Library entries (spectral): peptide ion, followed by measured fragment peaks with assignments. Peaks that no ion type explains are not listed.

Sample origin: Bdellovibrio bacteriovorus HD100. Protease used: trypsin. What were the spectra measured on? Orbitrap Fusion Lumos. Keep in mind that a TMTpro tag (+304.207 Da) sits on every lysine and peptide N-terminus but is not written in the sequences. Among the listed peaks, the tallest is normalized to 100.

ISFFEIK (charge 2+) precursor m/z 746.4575
305.21 49 whole tag
390.30 47 a1
418.30 100 b1
451.32 89 y1
505.33 76 b2
564.40 42 y2
652.40 20 b3
693.45 24 y3
771.47 7 a4
799.47 20 b4
840.52 24 y4
928.51 73 b5
987.59 17 y5
1013.60 7 a6
1041.59 26 b6
1074.61 58 y6
Probability correct: 99%

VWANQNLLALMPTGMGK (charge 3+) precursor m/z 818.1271
305.21 11 whole tag
404.28 25 b1
447.75 24 y6(2+)
451.32 21 y1
508.34 33 y2
590.36 19 b2
622.36 21 y3-17
661.40 24 b3
696.40 28 y4
775.44 22 b4
894.50 100 y6
903.50 12 b5
1017.54 27 b6
1025.54 11 y7
1314.73 9 b9
Probability correct: 99%

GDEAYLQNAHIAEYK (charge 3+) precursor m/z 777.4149
110.07 39 Imm-H
209.10 5 internal-AH
223.16 9 internal-HI-28
242.15 6 internal-LQ
243.11 7 internal-QN
251.15 8 internal-HI
305.21 7 whole tag
314.15 4 internal-QNA
322.19 3 internal-AHI
323.15 4 internal-NAH
356.19 4 internal-LQN
451.32 29 y1
532.81 10 y6(2+)
606.31 11 b3
614.38 35 y2
677.34 48 b4
702.35 35 b10(2+)
743.43 27 y3
758.89 8 b11(2+)
759.39 9 b11(2+) M+1
812.41 8 a5
814.46 100 y4
840.41 74 b5
858.93 6 b13(2+)
859.43 8 b13(2+) M+1
925.50 3 a6
927.55 34 y5
953.49 35 b6
1064.61 15 y6
1081.55 17 b7
1167.60 2 a8
1195.59 20 b8
1266.63 38 b9
1403.69 4 b10
Probability correct: 99%

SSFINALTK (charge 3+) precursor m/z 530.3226
120.08 7 Imm-F
215.14 1 internal-LT
228.13 7 internal-IN
276.69 1 y2(2+)
299.17 2 internal-INA
305.21 4 whole tag
324.23 2 y3-18(2+)
359.74 1 y4-18(2+)
375.20 1 internal-FIN
392.25 5 b1
451.32 36 y1
461.27 7 b2-18
479.28 21 b2
534.36 2 y2-18
552.37 77 y2
598.35 17 a3
608.34 11 b3-18
626.35 100 b3
647.44 4 y3-18
665.45 16 y3
711.43 5 a4
718.48 2 y4-18
736.49 5 y4
739.43 40 b4
825.48 1 a5
832.52 1 y5-18
850.53 3 y5
853.47 20 b5
896.51 2 a6
924.51 14 b6
Probability correct: 99%

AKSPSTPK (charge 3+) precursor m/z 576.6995
305.22 33 whole tag
376.25 26 b1
448.30 32 b3(2+)
451.32 24 y1
540.34 24 b5(2+)
548.37 100 y2
590.86 25 b6(2+)
649.42 30 y3
676.92 12 y7(2+)
895.58 11 b3
920.53 28 y6
1152.73 11 a6
1180.71 24 b6
Probability correct: 99%

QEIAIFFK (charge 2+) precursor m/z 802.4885
305.21 48 whole tag
433.27 32 b1
451.32 100 y1
562.31 40 b2
598.39 25 y2
675.40 38 b3
745.46 39 y3
746.44 69 b4
858.54 28 y4
859.52 47 b5
929.58 22 y5
1006.59 32 b6
Probability correct: 99%